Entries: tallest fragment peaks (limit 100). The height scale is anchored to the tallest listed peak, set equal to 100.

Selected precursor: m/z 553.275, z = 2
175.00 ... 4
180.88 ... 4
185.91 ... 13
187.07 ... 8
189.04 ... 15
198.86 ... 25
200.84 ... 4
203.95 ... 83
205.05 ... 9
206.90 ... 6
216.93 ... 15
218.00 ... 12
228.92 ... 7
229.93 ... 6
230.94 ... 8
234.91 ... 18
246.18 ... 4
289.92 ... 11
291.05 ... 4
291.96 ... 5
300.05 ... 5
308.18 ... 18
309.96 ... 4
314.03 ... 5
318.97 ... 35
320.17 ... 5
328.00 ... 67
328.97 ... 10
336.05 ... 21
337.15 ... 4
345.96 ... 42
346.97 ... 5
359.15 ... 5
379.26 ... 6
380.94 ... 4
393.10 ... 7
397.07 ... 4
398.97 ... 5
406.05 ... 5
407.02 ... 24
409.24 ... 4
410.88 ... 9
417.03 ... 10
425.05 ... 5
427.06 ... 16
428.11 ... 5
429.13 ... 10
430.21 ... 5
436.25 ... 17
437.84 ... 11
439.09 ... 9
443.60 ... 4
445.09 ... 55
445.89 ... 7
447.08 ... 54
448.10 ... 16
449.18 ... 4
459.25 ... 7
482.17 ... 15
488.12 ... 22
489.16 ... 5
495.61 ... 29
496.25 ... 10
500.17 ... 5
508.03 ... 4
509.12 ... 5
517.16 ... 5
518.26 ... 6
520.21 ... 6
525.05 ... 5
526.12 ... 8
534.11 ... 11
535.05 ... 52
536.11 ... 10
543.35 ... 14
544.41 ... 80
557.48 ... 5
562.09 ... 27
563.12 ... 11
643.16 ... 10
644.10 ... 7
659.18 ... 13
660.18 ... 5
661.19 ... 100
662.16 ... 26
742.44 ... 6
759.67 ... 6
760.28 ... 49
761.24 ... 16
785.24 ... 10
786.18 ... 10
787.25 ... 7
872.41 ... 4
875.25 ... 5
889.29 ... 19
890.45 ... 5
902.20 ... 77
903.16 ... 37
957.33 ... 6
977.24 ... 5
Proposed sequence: DTEVVDKDGK [99%]
Modified residues: none
Theoretical neutral mass: 1104.5299 Da
Explained intensity: 62%
Backbone bonds with an ion: 8 of 9
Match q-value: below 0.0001
Protein match: 2',3'-cyclic-nucleotide 2'-phosphodiesterase/3'-nucleotidase (cpdB, P08331)
Position in protein: 159-168
Taxon: Escherichia coli
Measured neutral mass: 1104.535 Da
Order not shown by the fragments: G9-K10
Annotation: {"185.91": "y2-H2O", "198.86": "b2-H2O", "203.95": "y2", "216.93": "b2", "318.97": "y3", "328.00": "b3-H2O", "345.96": "b3", "417.03": "a4", "427.06": "b4-H2O", "428.11": "b4-H2O 13C", "429.13": "y4-H2O", "445.09": "b4 or y8^2", "447.08": "y4", "448.10": "y4 13C", "495.61": "y9^2", "526.12": "b5-H2O", "544.41": "parent-H2O^2", "562.09": "y5", "563.12": "y5 13C", "643.16": "y6-H2O", "659.18": "b6", "660.18": "b6 13C", "661.19": "y6", "662.16": "y6 13C", "760.28": "y7", "761.24": "y7 13C", "787.25": "b7", "889.29": "y8", "890.45": "y8 13C", "902.20": "b8", "903.16": "b8 13C"}

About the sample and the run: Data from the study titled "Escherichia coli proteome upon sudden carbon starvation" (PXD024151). Organism of origin: Escherichia coli. The study compares the proteome of Escherichia coli in exponential growth in LB with cells that were suddenly shifted to carbon-free M9 salts for 4 hours. Each condition has two biological replicates, analysed label-free. Digestion enzyme: trypsin. Fragmentation was carried out by CID, with LTQ Orbitrap Elite as the instrument. Fragments were measured at unit resolution, so match them within 0.5 m/z.